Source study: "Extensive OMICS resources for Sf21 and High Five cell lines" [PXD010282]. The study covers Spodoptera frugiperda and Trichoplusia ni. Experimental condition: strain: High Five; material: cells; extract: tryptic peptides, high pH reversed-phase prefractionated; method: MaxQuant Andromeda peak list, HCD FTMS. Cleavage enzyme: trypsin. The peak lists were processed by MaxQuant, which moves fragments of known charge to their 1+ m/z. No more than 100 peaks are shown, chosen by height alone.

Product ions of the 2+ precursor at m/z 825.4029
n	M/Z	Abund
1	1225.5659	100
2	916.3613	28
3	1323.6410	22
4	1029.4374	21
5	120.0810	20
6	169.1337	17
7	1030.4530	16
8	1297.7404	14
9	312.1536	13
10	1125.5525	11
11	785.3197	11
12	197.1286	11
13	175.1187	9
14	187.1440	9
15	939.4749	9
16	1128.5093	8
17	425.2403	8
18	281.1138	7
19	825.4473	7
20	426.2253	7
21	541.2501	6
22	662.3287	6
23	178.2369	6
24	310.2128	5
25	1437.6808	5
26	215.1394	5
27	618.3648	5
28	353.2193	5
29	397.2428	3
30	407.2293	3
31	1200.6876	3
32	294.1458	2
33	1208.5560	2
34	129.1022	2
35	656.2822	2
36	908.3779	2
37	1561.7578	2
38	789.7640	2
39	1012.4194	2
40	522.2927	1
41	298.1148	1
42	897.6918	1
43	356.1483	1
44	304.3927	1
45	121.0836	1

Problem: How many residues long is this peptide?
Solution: It contains 14 residues.

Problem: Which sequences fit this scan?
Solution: {"(pyro)-QVTLPVLMEDDNHR": "99%"}

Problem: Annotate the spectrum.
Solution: y1 = 175.12 | y3 = 426.23 | y4 = 541.25 | y5 = 656.28 | y6 = 785.32 | y7 = 916.36 | y8 = 1029.44 | y9 = 1128.51 | y10 = 1225.57 | b3 = 312.15 | b4 = 425.24 | b5 = 522.29 | y8-NH3 = 1012.42 | y10-NH3 = 1208.56 | b3-H2O = 294.15 | b4-H2O = 407.23 | a4 = 397.24 | int. PV-CO = 169.13 | int. TL-CO = 187.14 | int. PV = 197.13 | int. TL = 215.14 | int. LPV = 310.21

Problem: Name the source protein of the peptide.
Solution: Constitutive coactivator of PPAR-gamma-like protein 1 isoform X11 (LOC118262160, A0A9R0E2I7, Spodoptera frugiperda), residues 463 to 476 (other genes whose proteins hold it: 2).

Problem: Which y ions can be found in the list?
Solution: y1, y3, y4, y5, y6, y7, y8, y9 and y10.

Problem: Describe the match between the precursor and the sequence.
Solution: The m/z calculates to 825.4012, so the error is +2.0 ppm.